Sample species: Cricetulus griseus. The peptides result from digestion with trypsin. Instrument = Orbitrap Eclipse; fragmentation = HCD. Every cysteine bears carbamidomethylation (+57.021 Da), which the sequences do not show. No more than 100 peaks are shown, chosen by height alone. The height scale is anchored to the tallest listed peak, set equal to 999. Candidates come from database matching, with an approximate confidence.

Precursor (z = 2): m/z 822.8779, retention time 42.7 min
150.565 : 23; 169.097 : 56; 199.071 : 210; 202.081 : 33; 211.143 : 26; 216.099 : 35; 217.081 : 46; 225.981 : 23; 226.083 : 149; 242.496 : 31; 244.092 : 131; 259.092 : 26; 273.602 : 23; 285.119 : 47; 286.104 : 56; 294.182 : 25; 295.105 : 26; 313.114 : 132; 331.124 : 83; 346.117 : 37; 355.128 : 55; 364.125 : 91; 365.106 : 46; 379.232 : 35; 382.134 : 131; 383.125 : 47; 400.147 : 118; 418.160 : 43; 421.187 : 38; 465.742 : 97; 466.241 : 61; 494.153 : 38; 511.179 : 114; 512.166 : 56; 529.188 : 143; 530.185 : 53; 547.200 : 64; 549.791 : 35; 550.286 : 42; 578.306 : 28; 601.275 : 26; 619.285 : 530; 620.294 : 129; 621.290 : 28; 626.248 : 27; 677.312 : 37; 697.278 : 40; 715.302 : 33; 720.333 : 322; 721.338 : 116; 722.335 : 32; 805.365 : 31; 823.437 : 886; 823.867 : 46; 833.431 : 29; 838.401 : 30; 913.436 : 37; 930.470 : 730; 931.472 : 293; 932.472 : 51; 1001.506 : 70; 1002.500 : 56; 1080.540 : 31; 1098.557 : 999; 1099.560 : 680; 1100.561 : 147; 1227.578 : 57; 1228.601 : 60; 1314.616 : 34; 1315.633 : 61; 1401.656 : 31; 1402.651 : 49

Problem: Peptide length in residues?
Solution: Its length is 15 residues.

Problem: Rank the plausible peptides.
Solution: {"ENSSEPAPITPTCNK": "99%"}

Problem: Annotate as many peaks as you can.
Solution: 169.10 (internal PA) | 199.07 (internal SE-H2O) | 202.08 (internal NS) | 211.14 (internal PI) | 216.10 (a2) | 217.08 (internal SE) | 226.08 (b2-H2O) | 244.09 (b2) | 313.11 (b3-H2O) | 331.12 (b3) | 379.23 (internal PAPI) | 400.15 (b4-H2O) | 418.16 (b4) | 421.19 (y3) | 465.74 (y8++) | 466.24 (y8++ isotope) | 529.19 (b5-H2O) | 547.20 (b5) | 549.79 (y10++) | 601.28 (y5-H2O) | 619.29 (y5) | 620.29 (y5 isotope) | 626.25 (b6-H2O) | 697.28 (b7-H2O) | 720.33 (y6) | 721.34 (y6 isotope) | 913.44 (y8-NH3) | 930.47 (y8) | 931.47 (y8 isotope) | 932.47 (y8 2nd isotope) | 1001.51 (y9) | 1002.50 (y9 isotope) | 1080.54 (y10-H2O) | 1098.56 (y10) | 1099.56 (y10 isotope) | 1100.56 (y10 2nd isotope) | 1314.62 (y12) | 1401.66 (y13) | 1402.65 (y13 isotope)

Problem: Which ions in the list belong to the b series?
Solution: b2, b3, b4 and b5.